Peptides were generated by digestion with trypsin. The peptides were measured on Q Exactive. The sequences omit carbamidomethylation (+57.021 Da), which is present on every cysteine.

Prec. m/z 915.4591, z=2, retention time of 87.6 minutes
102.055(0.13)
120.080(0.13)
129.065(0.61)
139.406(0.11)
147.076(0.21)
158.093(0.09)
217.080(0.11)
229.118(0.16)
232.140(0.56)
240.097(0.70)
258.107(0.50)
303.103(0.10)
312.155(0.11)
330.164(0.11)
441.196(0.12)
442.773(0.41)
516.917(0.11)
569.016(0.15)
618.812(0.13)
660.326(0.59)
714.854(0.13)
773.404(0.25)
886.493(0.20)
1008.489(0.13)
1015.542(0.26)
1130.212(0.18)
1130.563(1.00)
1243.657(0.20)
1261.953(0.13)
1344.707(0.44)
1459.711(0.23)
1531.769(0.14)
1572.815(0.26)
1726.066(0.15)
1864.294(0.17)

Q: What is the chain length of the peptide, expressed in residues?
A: 16 residues in total.

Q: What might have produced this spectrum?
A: EQLDTIDELLGELEGR [99%]

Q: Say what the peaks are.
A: a1 (102.06), y1-17 (158.09), internal DT (217.08), internal LD (229.12), y2 (232.14), b2-18 (240.10), b2 (258.11), internal LDT-18 (312.16), internal LDT (330.16), y6 (660.33), y7 (773.40), y8 (886.49), y9 (1015.54), y10 (1130.56), y11 (1243.66), y12 (1344.71), y13 (1459.71), y14 (1572.82)

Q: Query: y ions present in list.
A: y2, y6, y7, y8, y9, y10, y11, y12, y13 and y14.

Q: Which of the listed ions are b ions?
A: b2.

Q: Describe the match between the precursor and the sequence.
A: The deviation from the calculated m/z of 915.4600 is -1.0 ppm.

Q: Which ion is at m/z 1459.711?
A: Ion y13 is the peak at m/z 1459.711: the last 13 residues (DTIDELLGELEGR), charge 1+.